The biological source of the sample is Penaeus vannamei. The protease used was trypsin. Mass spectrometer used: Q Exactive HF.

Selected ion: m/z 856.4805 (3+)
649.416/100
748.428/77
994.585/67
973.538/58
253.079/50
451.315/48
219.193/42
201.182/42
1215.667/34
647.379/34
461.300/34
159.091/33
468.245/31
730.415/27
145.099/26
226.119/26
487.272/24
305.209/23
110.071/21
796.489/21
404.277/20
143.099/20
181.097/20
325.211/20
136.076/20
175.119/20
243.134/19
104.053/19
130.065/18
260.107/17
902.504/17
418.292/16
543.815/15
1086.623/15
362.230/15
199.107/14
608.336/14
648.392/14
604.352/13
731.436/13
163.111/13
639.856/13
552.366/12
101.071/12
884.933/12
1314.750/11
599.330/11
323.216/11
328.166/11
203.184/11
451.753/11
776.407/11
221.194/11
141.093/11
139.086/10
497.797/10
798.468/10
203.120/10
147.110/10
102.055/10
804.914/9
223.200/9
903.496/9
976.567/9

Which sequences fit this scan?
[iTRAQ8plex]-GVWTPGAIEVMQPTFPTK[iTRAQ8plex]
Confidence in the match: 0.99

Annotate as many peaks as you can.
101.071 imm(Q), 102.055 imm(E), 104.053 imm(M), 159.091 imm(W), 181.097 internal TP-H2O, 199.107 internal TP, 226.119 internal QP, 243.134 internal IE, 260.107 internal MQ, 325.211 y3^2+, 362.230 b1, 451.315 y1, 461.300 b2, 468.245 internal PGAIE, 497.797 y6^2+, 552.366 y2, 647.379 b3, 649.416 y3, 730.415 b4-H2O, 748.428 b4, 796.489 y4, 902.504 b6, 973.538 b7, 976.567 y6-H2O, 994.585 y6, 1086.623 b8, 1215.667 b9, 1314.750 b10

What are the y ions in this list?
y1, y2, y3, y4 and y6.

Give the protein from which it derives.
Trimeric intracellular cation channel type B (C7M84_002196, A0A3R7QUT9), residues 10 to 27.

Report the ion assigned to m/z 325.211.
m/z 325.211 = y3^2+; the last 3 residues (PTK), charge 2+.

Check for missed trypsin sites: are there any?
Missed cleavages: none.